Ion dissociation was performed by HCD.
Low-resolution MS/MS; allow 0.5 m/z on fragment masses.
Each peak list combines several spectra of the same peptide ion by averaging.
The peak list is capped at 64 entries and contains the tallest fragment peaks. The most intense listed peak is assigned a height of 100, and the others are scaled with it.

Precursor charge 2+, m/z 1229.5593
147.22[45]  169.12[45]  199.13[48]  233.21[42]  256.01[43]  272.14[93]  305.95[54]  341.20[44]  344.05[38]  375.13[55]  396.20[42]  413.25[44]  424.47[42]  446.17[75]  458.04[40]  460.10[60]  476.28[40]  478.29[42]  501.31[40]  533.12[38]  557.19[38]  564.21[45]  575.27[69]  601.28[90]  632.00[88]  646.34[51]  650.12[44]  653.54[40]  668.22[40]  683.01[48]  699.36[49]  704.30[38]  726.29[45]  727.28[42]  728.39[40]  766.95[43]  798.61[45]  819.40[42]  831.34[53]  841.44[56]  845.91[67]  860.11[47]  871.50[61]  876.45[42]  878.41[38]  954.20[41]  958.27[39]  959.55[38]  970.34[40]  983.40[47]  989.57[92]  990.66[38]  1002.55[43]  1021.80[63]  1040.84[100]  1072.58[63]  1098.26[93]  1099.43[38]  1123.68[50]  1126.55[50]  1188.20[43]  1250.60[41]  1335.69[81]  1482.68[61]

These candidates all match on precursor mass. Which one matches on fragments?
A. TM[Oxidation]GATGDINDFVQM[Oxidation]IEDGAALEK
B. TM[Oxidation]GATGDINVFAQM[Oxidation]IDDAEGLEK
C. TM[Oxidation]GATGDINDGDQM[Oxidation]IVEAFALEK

B
Number of matched b and y ions: 6 for A, 13 for B and 6 for C.

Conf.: 0.99
Ion assignments: 989.57 = y9; 1335.69 = y12; 446.17 = y4; 575.27 = y5; 1482.68 = y13; 460.10 = b5-H2O; 305.95 = b3; 646.34 = y6; 1123.68 = b11; 147.22 = y1; 650.12 = b7; 876.45 = y8; 478.29 = b5; 990.66 = y9 13C